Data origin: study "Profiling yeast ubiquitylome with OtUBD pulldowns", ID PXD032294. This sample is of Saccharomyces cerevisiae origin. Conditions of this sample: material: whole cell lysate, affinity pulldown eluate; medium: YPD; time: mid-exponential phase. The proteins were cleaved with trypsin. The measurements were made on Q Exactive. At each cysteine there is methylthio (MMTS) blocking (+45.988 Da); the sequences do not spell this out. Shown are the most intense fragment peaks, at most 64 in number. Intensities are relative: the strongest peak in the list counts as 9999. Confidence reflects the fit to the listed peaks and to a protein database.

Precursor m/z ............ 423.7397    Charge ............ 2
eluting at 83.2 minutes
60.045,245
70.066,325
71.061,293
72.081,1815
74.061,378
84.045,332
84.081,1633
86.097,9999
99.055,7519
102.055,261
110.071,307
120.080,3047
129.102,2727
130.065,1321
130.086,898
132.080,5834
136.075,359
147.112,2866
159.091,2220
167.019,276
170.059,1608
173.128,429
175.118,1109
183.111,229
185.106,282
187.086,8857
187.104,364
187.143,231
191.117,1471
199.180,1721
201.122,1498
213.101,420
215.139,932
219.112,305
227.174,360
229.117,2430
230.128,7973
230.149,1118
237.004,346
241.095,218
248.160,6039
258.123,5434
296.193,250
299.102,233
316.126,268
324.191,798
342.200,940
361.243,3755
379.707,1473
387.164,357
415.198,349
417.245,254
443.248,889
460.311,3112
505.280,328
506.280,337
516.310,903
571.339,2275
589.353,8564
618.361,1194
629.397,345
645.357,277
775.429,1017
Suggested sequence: AWEVLTK (confidence 0.99)
PTMs: none | Bond coverage: 6 of 6 | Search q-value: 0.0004 | Source protein: Damage-control phosphatase YMR027W (YMR027W, Q04371) | Precursor neutral mass: 845.465 Da
Assigned peaks: Imm-L/I at 86.097, y5+ at 589.353, a2+ at 230.128, y2+ at 248.160, b2+ at 258.123, y3+ at 361.243, y4+ at 460.311, y1+ at 147.112, y1-H2O+ at 129.102, int EV at 229.117, y5-H2O+ at 571.339, Imm-W at 159.091, Imm-V at 72.081, Imm-K-NH3 at 84.081, int EV-CO at 201.122, y6-NH3++ at 379.707, y2-H2O+ at 230.149, y6+ at 775.429, int EVL at 342.200, int LT at 215.139, y1-NH3+ at 130.086, int EVLT at 443.248, int EVL-H2O at 324.191, Imm-T at 74.061, b3+ at 387.164, int WEV at 415.198, Imm-E-H2O at 84.045, int WE at 316.126, Imm-E at 102.055, int LT-CO at 187.143